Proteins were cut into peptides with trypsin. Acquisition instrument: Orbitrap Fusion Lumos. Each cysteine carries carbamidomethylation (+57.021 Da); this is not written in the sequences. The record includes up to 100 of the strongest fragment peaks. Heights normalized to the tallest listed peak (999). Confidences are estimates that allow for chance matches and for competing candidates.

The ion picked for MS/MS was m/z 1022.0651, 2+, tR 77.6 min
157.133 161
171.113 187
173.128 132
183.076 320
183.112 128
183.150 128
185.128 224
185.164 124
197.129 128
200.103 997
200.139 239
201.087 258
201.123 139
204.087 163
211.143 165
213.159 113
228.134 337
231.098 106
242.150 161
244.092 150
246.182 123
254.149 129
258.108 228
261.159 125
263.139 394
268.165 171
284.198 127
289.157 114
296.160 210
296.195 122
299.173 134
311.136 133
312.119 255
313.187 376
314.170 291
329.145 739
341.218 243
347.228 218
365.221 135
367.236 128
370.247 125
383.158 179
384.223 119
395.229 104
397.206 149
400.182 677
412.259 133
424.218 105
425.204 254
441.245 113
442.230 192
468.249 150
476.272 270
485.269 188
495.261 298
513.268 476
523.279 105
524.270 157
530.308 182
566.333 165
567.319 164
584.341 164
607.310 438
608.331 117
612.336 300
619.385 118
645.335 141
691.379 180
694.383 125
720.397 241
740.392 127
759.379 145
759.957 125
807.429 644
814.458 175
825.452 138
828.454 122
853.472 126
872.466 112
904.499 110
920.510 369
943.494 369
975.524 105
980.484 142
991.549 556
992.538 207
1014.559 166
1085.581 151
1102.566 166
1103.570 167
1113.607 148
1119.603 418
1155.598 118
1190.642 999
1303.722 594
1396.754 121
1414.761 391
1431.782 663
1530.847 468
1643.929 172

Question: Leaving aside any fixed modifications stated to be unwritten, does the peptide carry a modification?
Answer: None to report.

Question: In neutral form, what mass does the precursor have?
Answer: Mass (neutral) 2042.116 Da, computed as (m/z − 1.00728) × 2.

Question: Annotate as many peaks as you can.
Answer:
1190.642	y11
200.103	b2
329.145	b3
400.182	b4
1431.782	y13
807.429	y7
1303.722	y12
991.549	y9
513.268	b5
1530.847	y14
607.310	y5
1119.603	y10
1414.761	y13-NH3
313.187	int(QLA)
920.510	y8
228.134	int(VQ)
183.076	b2-NH3
612.336	b6
495.261	b5-H2O
314.170	int(EAL)
476.272	y4
201.087	int(EA)
312.119	b3-NH3
341.218	int(LVQ)
720.397	y6
200.139	int(VQ-CO)
258.108	int(QE)
185.128	int(AL)
347.228	y3
296.160	int(EAL-H2O)
442.230	int(QEAL)
485.269	a5
383.158	b4-NH3
1643.929	y15
1103.570	y10-NH3 iso1
1102.566	y10-NH3
584.341	a6
242.150	int(QL)
157.133	int(AL-CO)
201.123	int(LS)
311.136	b3-H2O
173.128	int(LS-CO)
183.112	int(LS-H2O)
284.198	int(ALV)
740.392	b7
853.472	b8
185.164	int(LV-CO)
246.182	y2
384.223	int(LAQA)
441.245	int(QLAQ)
213.159	int(LV)
231.098	int(ET)

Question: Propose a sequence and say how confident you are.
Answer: AQEALVQLAQALSLMETVK
Estimated confidence: almost certain, 99%

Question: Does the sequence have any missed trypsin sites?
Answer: No missed sites.

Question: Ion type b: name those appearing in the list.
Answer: b2, b3, b4, b5, b6, b7 and b8.

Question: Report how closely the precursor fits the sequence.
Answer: By calculation the m/z is 1022.0614, which means an error of +3.7 ppm.

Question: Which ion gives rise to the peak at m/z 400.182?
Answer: m/z 400.182 = b4; the first 4 residues (AQEA), charge 1+.